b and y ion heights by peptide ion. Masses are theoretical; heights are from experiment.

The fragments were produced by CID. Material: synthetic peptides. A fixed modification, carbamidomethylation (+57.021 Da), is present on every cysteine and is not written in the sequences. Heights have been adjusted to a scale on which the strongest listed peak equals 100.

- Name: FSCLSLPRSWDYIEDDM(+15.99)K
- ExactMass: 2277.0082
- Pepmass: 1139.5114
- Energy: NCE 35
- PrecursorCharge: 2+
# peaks
[409.1751,12] [y3]
[524.2021,12] [y4]
[653.2447,12] [y5]
[842.3878,6] [y13^2]
[929.3921,56] [y7]
[961.4924,12] [b8]
[992.9409,6] [b16^2]
[1022.4612,19] [y16^2]
[1044.4191,19] [y8]
[1048.5244,6] [b9]
[1234.6038,12] [b10]
[1349.6307,100] [b11]
[1512.6940,19] [b12]
[1570.6842,25] [y12]
[1625.7781,25] [b13]
[1754.8207,19] [b14]
[1869.8477,19] [b15]
[1984.8745,38] [b16]
END

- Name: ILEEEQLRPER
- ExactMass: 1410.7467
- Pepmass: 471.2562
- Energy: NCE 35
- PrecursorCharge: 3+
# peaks
[227.1754,8] [b2]
[464.2540,2] [y7^2]
[528.7753,5] [y8^2]
[593.2966,100] [y9^2]
[649.8386,18] [y10^2]
END

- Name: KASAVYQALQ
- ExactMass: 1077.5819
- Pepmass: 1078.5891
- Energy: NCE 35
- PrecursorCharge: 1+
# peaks
[457.2769,5] [b5]
[620.3402,13] [b6]
[622.3195,3] [y5]
[748.3988,14] [b7]
[819.4359,29] [b8]
[879.4570,1] [y8]
[932.5200,100] [b9]
[950.4942,3] [y9]
END

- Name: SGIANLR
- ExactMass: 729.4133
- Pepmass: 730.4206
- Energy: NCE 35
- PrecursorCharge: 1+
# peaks
[258.1448,33] [b3]
[288.2030,37] [y2]
[329.1819,28] [b4]
[402.2459,28] [y3]
[443.2249,54] [b5]
[473.2831,33] [y4]
[556.3090,100] [b6]
[586.3671,26] [y5]
[643.3886,17] [y6]
END

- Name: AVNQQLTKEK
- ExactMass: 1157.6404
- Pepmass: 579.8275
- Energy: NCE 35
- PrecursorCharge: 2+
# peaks
[171.1128,1] [b2]
[276.1554,8] [y2]
[285.1557,3] [b3]
[309.6947,1] [y5^2]
[404.2504,10] [y3]
[413.2143,6] [b4]
[437.7533,3] [y7^2]
[442.2534,5] [b8^2]
[494.7747,100] [y8^2]
[505.2980,23] [y4]
[506.7747,14] [b9^2]
[541.2729,8] [b5]
[544.3090,18] [y9^2]
[618.3821,17] [y5]
[654.3569,6] [b6]
[746.4407,17] [y6]
[755.4046,6] [b7]
[874.4993,11] [y7]
[883.4996,5] [b8]
[988.5422,25] [y8]
[1012.5422,22] [b9]
END

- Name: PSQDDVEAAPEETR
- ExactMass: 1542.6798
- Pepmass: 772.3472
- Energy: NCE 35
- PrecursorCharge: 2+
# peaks
[276.1666,7] [y2]
[313.1506,3] [b3]
[405.2092,4] [y3]
[428.1776,16] [b4]
[534.2518,2] [y4]
[543.2045,25] [b5]
[616.2755,1] [y11^2]
[631.3046,100] [y5]
[642.2729,12] [b6]
[680.3047,6] [y12^2]
[702.3417,46] [y6]
[723.8208,3] [y13^2]
[842.3527,13] [b8]
[902.4214,54] [y8]
[913.3898,32] [b9]
[1001.4898,27] [y9]
[1116.5167,17] [y10]
[1139.4851,3] [b11]
[1231.5437,10] [y11]
[1268.5277,4] [b12]
[1359.6023,2] [y12]
[1369.5754,2] [b13]
[1446.6343,1] [y13]
END

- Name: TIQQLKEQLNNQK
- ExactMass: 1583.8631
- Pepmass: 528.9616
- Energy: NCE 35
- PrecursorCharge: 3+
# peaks
[215.1390,9] [b2]
[343.1976,3] [b3]
[421.2425,2] [b7^2]
[437.2249,1] [y7^2]
[471.2562,2] [b4]
[485.2718,3] [b8^2]
[501.2724,9] [y8^2]
[503.2572,7] [y4]
[541.8138,7] [b9^2]
[557.8144,9] [y9^2]
[584.3402,3] [b5]
[616.3413,5] [y5]
[621.8437,18] [y10^2]
[655.8568,2] [b11^2]
[685.8730,100] [y11^2]
[742.4150,1] [y12^2]
[873.4424,2] [y7]
END

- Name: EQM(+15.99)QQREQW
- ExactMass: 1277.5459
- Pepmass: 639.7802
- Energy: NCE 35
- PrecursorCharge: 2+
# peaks
[205.0972,44] [y1]
[258.1085,12] [b2]
[333.1557,27] [y2]
[405.1439,5] [b3]
[409.1847,11] [b6^2]
[462.1983,14] [y3]
[473.7060,26] [b7^2]
[511.2296,32] [y7^2]
[533.2025,3] [b4]
[537.7353,100] [b8^2]
[575.2589,6] [y8^2]
[618.2994,86] [y4]
[661.2610,5] [b5]
[746.3580,32] [y5]
[817.3621,13] [b6]
[874.4166,22] [y6]
[946.4047,19] [b7]
[1021.4520,14] [y7]
[1074.4633,11] [b8]
END

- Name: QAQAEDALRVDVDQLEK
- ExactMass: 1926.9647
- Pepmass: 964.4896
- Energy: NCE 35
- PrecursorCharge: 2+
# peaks
[276.1554,1] [y2]
[328.1616,3] [b3]
[389.2395,14] [y3]
[399.1987,2] [b4]
[473.2480,1] [y8^2]
[517.2980,99] [y4]
[528.2413,2] [b5]
[599.2966,2] [b11^2]
[607.8406,5] [y10^2]
[632.3250,31] [y5]
[643.2682,53] [b6]
[648.8307,3] [b12^2]
[700.8726,11] [y12^2]
[706.3442,3] [b13^2]
[714.3053,6] [b7]
[731.3934,100] [y6]
[765.3939,2] [y13^2]
[770.3735,9] [b14^2]
[800.9125,9] [y14^2]
[826.9156,7] [b15^2]
[827.3893,7] [b8]
[846.4203,25] [y7]
[864.9418,15] [y15^2]
[891.4368,32] [b16^2]
[900.4603,25] [y16^2]
[945.4888,28] [y8]
[983.4905,9] [b9]
[1082.5588,17] [b10]
[1101.5898,13] [y9]
[1197.5858,61] [b11]
[1214.6740,5] [y10]
[1285.7111,54] [y11]
[1296.6543,23] [b12]
[1400.7380,15] [y12]
[1411.6812,71] [b13]
[1529.7805,6] [y13]
[1539.7397,8] [b14]
[1600.8177,8] [y14]
[1652.8239,9] [b15]
[1781.8665,6] [b16]
END

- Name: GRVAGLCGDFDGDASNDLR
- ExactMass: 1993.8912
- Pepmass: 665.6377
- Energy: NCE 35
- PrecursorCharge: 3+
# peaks
[288.2030,25] [y2]
[302.6561,1] [y5^2]
[313.1983,3] [b3]
[338.1747,3] [y6^2]
[357.6894,8] [b7^2]
[384.2354,11] [b4]
[386.2001,4] [b8^2]
[395.6881,2] [y7^2]
[403.2299,9] [y3]
[424.1989,6] [y8^2]
[441.2568,5] [b5]
[443.7136,12] [b9^2]
[481.7123,15] [y9^2]
[517.2729,74] [y4]
[554.3409,38] [b6]
[555.2465,31] [y10^2]
[574.7613,93] [b11^2]
[603.2720,29] [b12^2]
[604.3049,100] [y5]
[612.7600,8] [y11^2]
[641.2708,20] [y12^2]
[660.7855,2] [b13^2]
[675.3420,54] [y6]
[696.3041,81] [b14^2]
[714.3716,22] [b7]
[721.2861,28] [y13^2]
[739.8201,37] [b15^2]
[771.3930,8] [b8]
[777.8281,4] [y14^2]
[790.3690,23] [y7]
[796.8416,7] [b16^2]
[806.3388,13] [y15^2]
[841.8574,6] [y16^2]
[847.3904,66] [y8]
[854.3550,54] [b17^2]
[886.4200,26] [b9]
[891.3916,4] [y17^2]
[910.8970,24] [b18^2]
[962.4174,45] [y9]
[1033.4884,16] [b10]
[1109.4858,6] [y10]
[1148.5153,6] [b11]
[1205.5367,1] [b12]
[1224.5127,1] [y11]
[1281.5342,4] [y12]
END

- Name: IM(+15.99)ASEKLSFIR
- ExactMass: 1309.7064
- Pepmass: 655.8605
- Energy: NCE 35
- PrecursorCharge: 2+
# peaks
[261.1267,18] [b2]
[332.1638,9] [b3]
[435.2714,18] [y3]
[490.2822,9] [y8^2]
[522.3035,45] [y4]
[525.8007,55] [y9^2]
[568.8046,18] [b10^2]
[599.3184,82] [y10^2]
[635.3875,55] [y5]
[676.3334,9] [b6]
[763.4825,45] [y6]
[789.4175,18] [b7]
[892.5251,27] [y7]
[979.5571,36] [y8]
[1050.5942,100] [y9]
[1136.6021,9] [b10]
END

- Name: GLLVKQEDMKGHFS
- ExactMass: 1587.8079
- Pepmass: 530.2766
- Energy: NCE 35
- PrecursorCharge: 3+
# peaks
[171.1128,4] [b2]
[253.1183,8] [y2]
[284.1969,9] [b3]
[288.1505,2] [y5^2]
[353.6707,41] [y6^2]
[383.2653,4] [b4]
[384.7343,2] [b7^2]
[390.1772,1] [y3]
[411.1842,4] [y7^2]
[447.1987,8] [y4]
[475.7055,3] [y8^2]
[507.7681,2] [b9^2]
[511.3603,9] [b5]
[539.7347,3] [y9^2]
[575.2936,8] [y5]
[600.3263,7] [b11^2]
[603.7822,33] [y10^2]
[639.4188,3] [b6]
[653.3165,44] [y11^2]
[668.8557,100] [b12^2]
[706.3341,4] [y6]
[709.8585,33] [y12^2]
[742.3900,7] [b13^2]
[766.4005,2] [y13^2]
[768.4614,3] [b7]
[821.3610,2] [y7]
[883.4883,27] [b8]
[950.4036,1] [y8]
[1078.4623,2] [y9]
END

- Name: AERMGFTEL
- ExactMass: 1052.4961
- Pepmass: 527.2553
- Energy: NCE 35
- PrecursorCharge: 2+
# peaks
[201.0870,4] [b2]
[244.6179,2] [b4^2]
[261.1445,7] [y2]
[357.1881,12] [b3]
[362.1922,13] [y3]
[397.1867,5] [b7^2]
[461.7080,100] [b8^2]
[488.2286,7] [b4]
[491.7368,2] [y8^2]
[509.2606,21] [y4]
[545.2501,6] [b5]
[566.2820,3] [y5]
[692.3185,31] [b6]
[697.3225,11] [y6]
[793.3661,59] [b7]
[853.4236,7] [y7]
[922.4088,32] [b8]
END